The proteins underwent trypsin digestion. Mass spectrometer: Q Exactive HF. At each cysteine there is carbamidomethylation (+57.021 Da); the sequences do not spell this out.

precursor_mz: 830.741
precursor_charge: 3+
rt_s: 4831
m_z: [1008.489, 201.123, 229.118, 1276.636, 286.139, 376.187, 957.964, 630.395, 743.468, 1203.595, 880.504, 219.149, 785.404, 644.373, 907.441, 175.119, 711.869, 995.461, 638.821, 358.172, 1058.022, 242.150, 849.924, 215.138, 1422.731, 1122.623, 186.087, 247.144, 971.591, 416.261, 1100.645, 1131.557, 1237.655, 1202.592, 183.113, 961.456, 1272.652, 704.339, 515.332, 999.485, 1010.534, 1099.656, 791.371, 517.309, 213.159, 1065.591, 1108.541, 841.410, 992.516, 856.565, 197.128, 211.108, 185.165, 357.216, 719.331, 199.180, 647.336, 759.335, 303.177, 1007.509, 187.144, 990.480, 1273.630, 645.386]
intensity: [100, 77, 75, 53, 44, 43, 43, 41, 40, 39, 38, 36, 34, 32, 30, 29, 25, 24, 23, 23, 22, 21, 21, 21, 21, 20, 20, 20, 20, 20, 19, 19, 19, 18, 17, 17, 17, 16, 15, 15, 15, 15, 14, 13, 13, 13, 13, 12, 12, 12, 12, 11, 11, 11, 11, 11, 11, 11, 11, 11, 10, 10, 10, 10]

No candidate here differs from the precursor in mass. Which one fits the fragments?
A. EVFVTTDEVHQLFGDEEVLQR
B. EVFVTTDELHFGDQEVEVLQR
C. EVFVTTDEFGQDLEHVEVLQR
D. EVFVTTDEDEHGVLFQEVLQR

(C)
Count the b and y ions that match: 14 for A, 14 for B, 19 for C and 14 for D.

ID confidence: 99%
Interpreted peaks:
175.119	y1
185.165	VL-CO internal
186.087	GQ internal
201.123	a2
211.108	b2-H2O
213.159	VL internal
219.149	VF-CO internal
229.118	b2
242.150	LQ internal
247.144	VF internal
303.177	y2
358.172	b3-H2O
376.187	b3
416.261	y3
515.332	y4
644.373	y5
711.869	y12²⁺
785.404	y13²⁺
841.410	y14-NH3²⁺
849.924	y14²⁺
880.504	y7
907.441	y15²⁺
957.964	y16²⁺
992.516	y8-NH3
999.485	y17-H2O²⁺
1008.489	y17²⁺
1058.022	y18²⁺
1122.623	y9
1131.557	y19²⁺
1237.655	y10
1422.731	y12